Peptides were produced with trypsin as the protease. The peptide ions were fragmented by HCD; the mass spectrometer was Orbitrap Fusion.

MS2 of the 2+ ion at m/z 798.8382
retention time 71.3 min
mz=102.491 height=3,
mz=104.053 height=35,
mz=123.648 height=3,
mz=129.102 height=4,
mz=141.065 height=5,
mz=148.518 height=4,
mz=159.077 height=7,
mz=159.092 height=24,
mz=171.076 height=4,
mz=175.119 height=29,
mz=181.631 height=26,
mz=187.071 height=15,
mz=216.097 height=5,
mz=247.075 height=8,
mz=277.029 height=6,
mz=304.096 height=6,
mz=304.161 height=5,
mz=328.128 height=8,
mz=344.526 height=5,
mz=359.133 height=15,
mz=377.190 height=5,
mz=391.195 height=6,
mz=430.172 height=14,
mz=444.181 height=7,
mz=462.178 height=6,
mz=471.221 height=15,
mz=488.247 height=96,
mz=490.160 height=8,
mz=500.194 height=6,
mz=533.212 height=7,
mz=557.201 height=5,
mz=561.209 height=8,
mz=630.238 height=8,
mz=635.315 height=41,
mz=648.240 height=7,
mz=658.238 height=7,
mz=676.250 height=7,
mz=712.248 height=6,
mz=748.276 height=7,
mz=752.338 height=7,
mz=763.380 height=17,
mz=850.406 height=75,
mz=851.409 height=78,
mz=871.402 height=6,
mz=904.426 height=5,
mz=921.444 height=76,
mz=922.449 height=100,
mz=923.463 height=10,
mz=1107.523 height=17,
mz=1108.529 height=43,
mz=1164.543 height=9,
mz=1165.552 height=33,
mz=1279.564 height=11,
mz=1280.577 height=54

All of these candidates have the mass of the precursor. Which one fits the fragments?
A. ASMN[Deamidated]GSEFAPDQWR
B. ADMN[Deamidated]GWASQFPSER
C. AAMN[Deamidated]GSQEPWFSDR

The answer is B. b and y ions matched to peaks: 2 for A, 14 for B and 2 for C.

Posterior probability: 99%
Explained peaks:
175.12	y1
304.16	y2
391.20	y3
488.25	y4
635.32	y5
763.38	y6
850.41	y7
921.44	y8
1107.52	y9
1164.54	y10
1279.56	y11
187.07	b2
490.16	b5
676.25	b6
471.22	y4-NH3
904.43	y8-NH3
658.24	b6-H2O
159.08	a2
216.10	int. SQ
247.08	int. DM
304.10	int. MN[Deamidated]G
359.13	int. N[Deamidated]GW
430.17	int. N[Deamidated]GWA
104.05	Imm-M
159.09	Imm-W
851.41	y7 M+1